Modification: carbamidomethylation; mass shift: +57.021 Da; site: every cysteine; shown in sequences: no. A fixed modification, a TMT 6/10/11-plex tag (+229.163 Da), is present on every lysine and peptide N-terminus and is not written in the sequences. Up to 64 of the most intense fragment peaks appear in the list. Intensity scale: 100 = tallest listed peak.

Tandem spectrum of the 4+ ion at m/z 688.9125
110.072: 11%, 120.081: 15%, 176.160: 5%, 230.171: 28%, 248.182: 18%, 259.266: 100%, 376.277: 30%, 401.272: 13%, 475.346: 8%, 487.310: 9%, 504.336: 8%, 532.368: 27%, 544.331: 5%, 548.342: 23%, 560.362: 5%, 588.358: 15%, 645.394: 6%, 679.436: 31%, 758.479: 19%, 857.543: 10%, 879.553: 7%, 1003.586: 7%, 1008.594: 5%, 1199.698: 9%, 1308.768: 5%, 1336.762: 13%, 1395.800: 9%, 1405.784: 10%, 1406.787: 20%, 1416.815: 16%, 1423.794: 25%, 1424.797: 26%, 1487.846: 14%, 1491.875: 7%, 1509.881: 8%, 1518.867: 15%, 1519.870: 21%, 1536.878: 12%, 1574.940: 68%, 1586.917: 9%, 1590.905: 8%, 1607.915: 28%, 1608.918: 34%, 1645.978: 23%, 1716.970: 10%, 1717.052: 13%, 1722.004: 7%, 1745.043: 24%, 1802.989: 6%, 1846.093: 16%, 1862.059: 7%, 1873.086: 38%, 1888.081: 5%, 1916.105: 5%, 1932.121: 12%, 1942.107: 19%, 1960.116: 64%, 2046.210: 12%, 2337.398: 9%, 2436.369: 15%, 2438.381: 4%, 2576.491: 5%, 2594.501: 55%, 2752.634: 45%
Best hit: AN[Deamidated]KTEVKDAVESIFGVK
Certainty: 0.90
Modified residues: deamidation on N2
Calculated monoisotopic mass: 2751.6194 Da
Precursor mass error: +0.6 ppm
Explained intensity: 33%
Bonds covered: 11 of 16
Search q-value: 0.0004
Protein's organism: Bacillus subtilis
Measured neutral mass: 2751.621 Da
Order not shown by the fragments: A1-N2, K3-E5, V6-K7, S12-I13
Labelled peaks:
110.072: 11% none, 120.081: 15% immonium F, 176.160: 5% none, 230.171: 28% intact tag, 248.182: 18% none, 259.266: 100% none, 376.277: 30% y1+, 401.272: 13% none, 475.346: 8% y2+, 487.310: 9% b7+++, 504.336: 8% none, 532.368: 27% y3+, 544.331: 5% internal KDA, 548.342: 23% none, 560.362: 5% none, 588.358: 15% internal KTE, 645.394: 6% none, 679.436: 31% y4+, 758.479: 19% none, 857.543: 10% none, 879.553: 7% y6+, 1003.586: 7% b5+, 1008.594: 5% y7+, 1199.698: 9% none, 1308.768: 5% none, 1336.762: 13% none, 1395.800: 9% none, 1405.784: 10% none, 1406.787: 20% none, 1416.815: 16% none, 1423.794: 25% none, 1424.797: 26% none, 1487.846: 14% none, 1491.875: 7% none, 1509.881: 8% none, 1518.867: 15% none, 1519.870: 21% none, 1536.878: 12% none, 1574.940: 68% b8+, 1586.917: 9% none, 1590.905: 8% none, 1607.915: 28% none, 1608.918: 34% none, 1645.978: 23% b9+, 1716.970: 10% none, 1717.052: 13% a10+, 1722.004: 7% none, 1745.043: 24% b10+, 1802.989: 6% none, 1846.093: 16% none, 1862.059: 7% y13-NH3+, 1873.086: 38% none, 1888.081: 5% none, 1916.105: 5% none, 1932.121: 12% none, 1942.107: 19% none, 1960.116: 64% none, 2046.210: 12% none, 2337.398: 9% y15+, 2436.369: 15% none, 2438.381: 4% none, 2576.491: 5% none, 2594.501: 55% none, 2752.634: 45% precursor+

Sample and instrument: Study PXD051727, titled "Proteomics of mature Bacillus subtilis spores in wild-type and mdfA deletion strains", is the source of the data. The sample was prepared from Bacillus subtilis PY79. Conditions of this sample: strain: PY79; material: mature spores; extract: high pH reversed-phase peptide fraction; fraction: 7. The sample was digested using trypsin. Instrument | Orbitrap Fusion.